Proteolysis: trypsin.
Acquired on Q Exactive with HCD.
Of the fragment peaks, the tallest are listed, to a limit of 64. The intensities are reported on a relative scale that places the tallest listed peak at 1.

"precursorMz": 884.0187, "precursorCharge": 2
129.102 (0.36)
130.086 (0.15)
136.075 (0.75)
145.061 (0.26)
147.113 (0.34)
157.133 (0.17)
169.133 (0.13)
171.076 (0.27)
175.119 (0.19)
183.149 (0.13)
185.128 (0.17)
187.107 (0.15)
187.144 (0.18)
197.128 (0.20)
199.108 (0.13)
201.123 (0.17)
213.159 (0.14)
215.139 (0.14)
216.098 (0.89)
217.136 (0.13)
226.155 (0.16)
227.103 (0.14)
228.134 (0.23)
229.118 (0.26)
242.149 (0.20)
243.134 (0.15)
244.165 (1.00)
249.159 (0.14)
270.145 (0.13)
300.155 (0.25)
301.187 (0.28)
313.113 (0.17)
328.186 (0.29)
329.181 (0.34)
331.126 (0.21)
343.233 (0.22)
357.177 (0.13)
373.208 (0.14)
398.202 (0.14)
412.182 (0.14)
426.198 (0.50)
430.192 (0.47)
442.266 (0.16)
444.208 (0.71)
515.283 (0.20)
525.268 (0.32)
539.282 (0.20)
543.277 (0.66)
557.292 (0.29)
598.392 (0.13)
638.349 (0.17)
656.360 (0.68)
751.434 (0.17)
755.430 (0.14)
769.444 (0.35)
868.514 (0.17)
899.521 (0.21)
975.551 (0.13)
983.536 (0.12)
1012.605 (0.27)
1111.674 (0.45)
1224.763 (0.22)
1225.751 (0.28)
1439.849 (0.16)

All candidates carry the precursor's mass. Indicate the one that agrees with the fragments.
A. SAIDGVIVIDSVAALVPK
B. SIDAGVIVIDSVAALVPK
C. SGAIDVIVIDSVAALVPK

It's C: SGAIDVIVIDSVAALVPK. b and y ions with a match: 14 for A, 15 for B and 17 for C.

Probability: 0.99
Peak assignments: y2+ at 244.165, b3+ at 216.098, b5+ at 444.208, b7+ at 656.360, b6+ at 543.277, b5-H2O+ at 426.198, y11+ at 1111.674, y1-H2O+ at 129.102, b4+ at 329.181, y1+ at 147.113, b6-H2O+ at 525.268, int. IDV at 328.186, a4+ at 301.187, y10+ at 1012.605, b2+ at 145.061, int. ID at 229.118, int. AID at 300.155, y3+ at 343.233, y12+ at 1224.763, y9+ at 899.521, int. VP at 197.128, a6+ at 515.283, int. GAI at 242.149, int. ID-CO at 201.123, int. AI-CO at 157.133, b7-H2O+ at 638.349, b9+ at 868.514, int. AI at 185.128, y2-H2O+ at 226.155, y1-NH3+ at 130.086, int. SV at 187.107, int. VI at 213.159, b8+ at 755.430, int. GAID at 357.177, int. VP-CO at 169.133, y6+ at 598.392, b10+ at 983.536